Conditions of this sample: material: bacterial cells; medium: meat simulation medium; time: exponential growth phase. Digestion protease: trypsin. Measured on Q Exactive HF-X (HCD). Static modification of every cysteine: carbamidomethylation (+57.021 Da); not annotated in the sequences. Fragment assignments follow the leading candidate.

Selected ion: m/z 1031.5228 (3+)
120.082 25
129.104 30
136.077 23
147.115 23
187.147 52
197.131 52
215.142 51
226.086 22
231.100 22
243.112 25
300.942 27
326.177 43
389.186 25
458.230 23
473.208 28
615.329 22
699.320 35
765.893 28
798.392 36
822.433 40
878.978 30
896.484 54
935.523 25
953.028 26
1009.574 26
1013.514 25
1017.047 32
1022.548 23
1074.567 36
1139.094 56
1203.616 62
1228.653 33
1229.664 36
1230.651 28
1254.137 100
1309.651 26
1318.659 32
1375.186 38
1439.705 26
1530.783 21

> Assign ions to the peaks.
y1-18	129.104
Imm-Y	136.077
y1	147.115
a2	187.147
b2-18	197.131
b2	215.142
int(TE)	231.100
int(NQ)	243.112
b3-18	326.177
b4	458.230
int(TENQ)	473.208
y12^2	765.893
y13^2	822.433
y14^2	878.978
y15^2	935.523
y16^2	1017.047
y17^2	1074.567
y18^2	1139.094
y19^2	1203.616
y10	1230.651
y20^2	1254.137
y21-17^2	1309.651
y22^2	1375.186
y23^2	1439.705
y12	1530.783

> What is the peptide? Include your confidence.
1. ITENQTEEDYLILNWDQEELRELAK 99%

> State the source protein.
UDP-N-acetylmuramoylalanine--D-glutamate ligase (murD, A0AAW9K2X2, Carnobacterium maltaromaticum), residues 212 to 236.

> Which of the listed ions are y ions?
y1, y10, y12, y13, y14, y15, y16, y17, y18, y19, y20, y22 and y23.

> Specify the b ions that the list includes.
b2 and b4.

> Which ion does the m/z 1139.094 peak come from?
The peak at m/z 1139.094 is the ion y18^2, which here means the last 18 residues (EDYLILNWDQEELRELAK), charge 2+.